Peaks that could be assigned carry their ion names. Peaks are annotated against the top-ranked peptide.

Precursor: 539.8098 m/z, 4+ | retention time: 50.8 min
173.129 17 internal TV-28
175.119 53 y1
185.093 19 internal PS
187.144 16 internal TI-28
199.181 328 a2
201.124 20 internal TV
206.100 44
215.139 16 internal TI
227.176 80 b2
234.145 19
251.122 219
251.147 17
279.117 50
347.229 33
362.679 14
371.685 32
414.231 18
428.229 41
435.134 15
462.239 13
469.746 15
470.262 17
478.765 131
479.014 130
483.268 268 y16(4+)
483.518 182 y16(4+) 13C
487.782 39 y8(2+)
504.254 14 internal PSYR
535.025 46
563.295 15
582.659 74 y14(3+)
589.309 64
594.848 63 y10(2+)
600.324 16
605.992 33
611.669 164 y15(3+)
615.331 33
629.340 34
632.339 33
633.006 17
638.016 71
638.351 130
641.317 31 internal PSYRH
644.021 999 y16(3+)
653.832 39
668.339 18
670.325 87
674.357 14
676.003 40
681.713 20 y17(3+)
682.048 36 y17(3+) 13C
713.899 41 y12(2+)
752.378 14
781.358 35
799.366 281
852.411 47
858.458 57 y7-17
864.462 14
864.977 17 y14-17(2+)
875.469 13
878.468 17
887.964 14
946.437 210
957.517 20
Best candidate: LLPSYRHTITVSC[Carbamidomethyl]LRAIR (0.90)
Elemental formula: C95H162N30O25S | Calculated mass: 2155.2048 Da | Error: +2.4 ppm | Share of listed intensity explained: 54% | Protein: Transcription initiation factor TFIID subunit 2 (TAF2, Q6P1X5) | Location: 842-859 | Species: Homo sapiens | Precursor neutral mass: 2155.210 Da | Order not shown by the fragments: Y5-R6, H7-T8, I9-T10, V11-I17

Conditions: The sample originates from Homo sapiens. Sample conditions: strain: U2OS; treatment: untreated; time: 0 h; extract: His10-SUMO-2 conjugate purification (denaturing). The proteins underwent trypsin digestion. Fragmentation mode: HCD.